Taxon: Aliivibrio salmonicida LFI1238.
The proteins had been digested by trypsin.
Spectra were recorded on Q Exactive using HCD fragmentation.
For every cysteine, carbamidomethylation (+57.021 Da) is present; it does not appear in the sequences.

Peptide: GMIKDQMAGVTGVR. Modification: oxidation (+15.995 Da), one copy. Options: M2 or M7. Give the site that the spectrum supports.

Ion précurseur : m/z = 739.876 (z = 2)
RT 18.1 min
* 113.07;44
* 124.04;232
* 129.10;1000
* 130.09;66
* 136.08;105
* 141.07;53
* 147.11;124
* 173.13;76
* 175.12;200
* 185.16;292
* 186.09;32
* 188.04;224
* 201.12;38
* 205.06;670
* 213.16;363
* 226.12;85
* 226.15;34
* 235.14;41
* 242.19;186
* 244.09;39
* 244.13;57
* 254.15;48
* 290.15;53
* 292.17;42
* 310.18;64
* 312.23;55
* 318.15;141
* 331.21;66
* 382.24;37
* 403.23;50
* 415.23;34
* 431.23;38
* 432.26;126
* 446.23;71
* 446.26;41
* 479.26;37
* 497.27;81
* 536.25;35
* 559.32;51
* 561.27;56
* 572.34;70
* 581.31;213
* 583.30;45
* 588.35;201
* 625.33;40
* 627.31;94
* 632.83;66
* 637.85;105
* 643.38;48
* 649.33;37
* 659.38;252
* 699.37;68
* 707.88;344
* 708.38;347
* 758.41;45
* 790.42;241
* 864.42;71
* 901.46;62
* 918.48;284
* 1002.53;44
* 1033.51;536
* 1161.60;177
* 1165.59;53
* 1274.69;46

The ion evidence from b2 at 205.06, y9 at 918.48 and y10 at 1033.51 matches a modified M2 and not a modification on M7. Site: M2. Peptide: GM[Oxidation]IKDQMAGVTGVR.

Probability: 99%
Matched peaks: 141.07: b2-CH4SO, 173.13: internal VT-CO, 175.12: y1, 201.12: internal VT, 205.06: b2, 242.19: internal IK, 244.09: internal DQ, 244.13: internal KD, 254.15: b3-CH4SO, 290.15: a3, 318.15: b3, 331.21: y3, 382.24: b4-CH4SO, 415.23: y4-NH3, 432.26: y4, 497.27: b5-CH4SO, 561.27: b5, 581.31: y11^2, 588.35: y6, 625.33: b6-CH4SO, 637.85: y12^2, 659.38: y7, 707.88: parent-CH4SO^2, 708.38: parent-CH4SO^2 13C, 790.42: y8, 901.46: y9-NH3, 918.48: y9, 1033.51: y10, 1161.60: y11, 1274.69: y12